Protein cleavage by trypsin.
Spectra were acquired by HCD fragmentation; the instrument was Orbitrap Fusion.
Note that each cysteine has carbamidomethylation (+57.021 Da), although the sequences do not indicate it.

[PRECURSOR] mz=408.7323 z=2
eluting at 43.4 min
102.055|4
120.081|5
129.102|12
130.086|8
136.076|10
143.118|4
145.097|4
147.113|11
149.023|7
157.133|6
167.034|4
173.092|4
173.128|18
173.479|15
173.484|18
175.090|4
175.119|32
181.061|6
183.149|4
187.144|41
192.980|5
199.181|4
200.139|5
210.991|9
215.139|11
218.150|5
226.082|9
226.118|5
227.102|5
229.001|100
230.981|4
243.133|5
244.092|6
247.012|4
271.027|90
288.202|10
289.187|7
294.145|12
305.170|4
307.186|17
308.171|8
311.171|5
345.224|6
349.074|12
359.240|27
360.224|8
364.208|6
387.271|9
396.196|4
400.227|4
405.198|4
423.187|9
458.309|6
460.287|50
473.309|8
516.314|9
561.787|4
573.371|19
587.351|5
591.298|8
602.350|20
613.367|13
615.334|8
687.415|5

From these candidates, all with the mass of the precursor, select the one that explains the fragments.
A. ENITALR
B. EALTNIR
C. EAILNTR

ENITALR, option A. Series b and y, matched ions: 7 for A, 3 for B and 2 for C.

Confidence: near certain
Interpreted peaks: 175.12 y1+ | 288.20 y2+ | 359.24 y3+ | 460.29 y4+ | 573.37 y5+ | 687.42 y6+ | 244.09 b2+ | 226.08 b2-H2O+ | 102.06 a1+